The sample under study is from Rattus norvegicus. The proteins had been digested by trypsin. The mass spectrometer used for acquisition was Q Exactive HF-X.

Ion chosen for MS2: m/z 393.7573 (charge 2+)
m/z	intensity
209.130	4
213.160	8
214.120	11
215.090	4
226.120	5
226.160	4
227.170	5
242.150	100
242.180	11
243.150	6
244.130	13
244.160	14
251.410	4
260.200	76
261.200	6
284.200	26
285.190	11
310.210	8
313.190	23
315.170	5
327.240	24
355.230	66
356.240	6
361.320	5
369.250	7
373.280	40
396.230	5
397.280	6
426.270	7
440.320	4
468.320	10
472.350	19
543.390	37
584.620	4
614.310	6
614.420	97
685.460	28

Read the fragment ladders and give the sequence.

The neutral mass is 785.500 Da for the 2+ precursor at m/z 393.7573.

y ions read from the C-terminal end; the starting point is water plus a proton (19.018):
y2 260.200: +241.182 = a gap that could be K + L/I
y3 373.280: +113.080 = L/I
y4 472.350: +99.070 = V
y5 543.390: +71.040 = A
y6 614.420: +71.030 = A
y7 685.460: +71.040 = A
Last y ion to whole peptide (MH+): 101.05 = T

b fragments, read from the N-terminus, starting with one proton (1.007):
b? 244.130: +243.123 = a gap that could be D + K, or R + S
b? 315.170: +71.040 = A

So far the sequence reads TAAAVL(241.182 Da), with masses in place of the unread parts. Each L may be isoleucine.

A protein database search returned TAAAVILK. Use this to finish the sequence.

241.182 = LK (calculated 241.179)
Its calculated mass is 785.501 Da, and the precursor gives 785.500.

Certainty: almost certain, 99%
Annotated peaks: 242.150 [int AAV] | 614.420 [y6] | 260.200 [y2] | 373.280 [y3] | 543.390 [y5] | 685.460 [y7] | 284.200 [int AVI] | 313.190 [int AAAV] | 472.350 [y4] | 244.130 [b3] | 214.120 [int AAA] | 213.160 [int VI] | 397.280 [int AVIL] | 315.170 [b4] | 226.120 [b3-H2O] | 396.230 [b5-H2O]